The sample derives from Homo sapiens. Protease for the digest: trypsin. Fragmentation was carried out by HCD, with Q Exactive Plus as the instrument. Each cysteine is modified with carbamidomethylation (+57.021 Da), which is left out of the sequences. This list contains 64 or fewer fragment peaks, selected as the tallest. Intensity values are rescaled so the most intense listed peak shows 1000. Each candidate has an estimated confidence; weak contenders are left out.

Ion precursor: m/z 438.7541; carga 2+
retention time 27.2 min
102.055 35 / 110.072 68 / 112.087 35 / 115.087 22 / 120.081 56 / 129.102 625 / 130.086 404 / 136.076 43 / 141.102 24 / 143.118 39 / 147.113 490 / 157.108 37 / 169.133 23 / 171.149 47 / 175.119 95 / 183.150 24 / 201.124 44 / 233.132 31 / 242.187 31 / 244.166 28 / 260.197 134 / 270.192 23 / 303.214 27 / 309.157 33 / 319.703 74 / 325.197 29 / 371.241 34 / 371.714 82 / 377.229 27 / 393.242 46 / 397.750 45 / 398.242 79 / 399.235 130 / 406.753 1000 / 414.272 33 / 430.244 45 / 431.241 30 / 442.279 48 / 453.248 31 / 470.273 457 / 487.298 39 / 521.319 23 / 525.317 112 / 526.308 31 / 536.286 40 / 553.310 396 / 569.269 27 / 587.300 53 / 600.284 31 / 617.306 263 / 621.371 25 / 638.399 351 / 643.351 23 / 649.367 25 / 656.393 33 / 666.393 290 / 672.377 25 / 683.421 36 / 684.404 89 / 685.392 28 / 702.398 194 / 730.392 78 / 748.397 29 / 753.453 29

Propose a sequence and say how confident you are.
  RLEAM[Oxidation]LK, secure

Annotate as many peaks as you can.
{"imm(E)": 102.055, "imm(R-17)": 112.087, "y1-18": 129.102, "y1-17": 130.086, "y1": 147.113, "y2-18": 242.187, "y2": 260.197, "b2": 270.192, "b5^2": 309.157, "a3": 371.241, "b3": 399.235, "prec-64^2": 406.753, "y4-64": 414.272, "prec-17^2": 430.244, "a4": 442.279, "b4-17": 453.248, "b4": 470.273, "b5-64": 553.310, "b5-17": 600.284, "b5": 617.306, "b6-64": 666.393, "a6": 702.398, "b6": 730.392}

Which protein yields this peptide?
Kinectin (KTN1, Q86UP2), residues 944 to 950.

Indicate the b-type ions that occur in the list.
b2, b3, b4, b5 and b6.

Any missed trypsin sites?
The chain stayed uncut after R1, which makes 1.

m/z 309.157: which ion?
m/z 309.157 represents b5^2, namely the first 5 residues (RLEAM), charge 2+.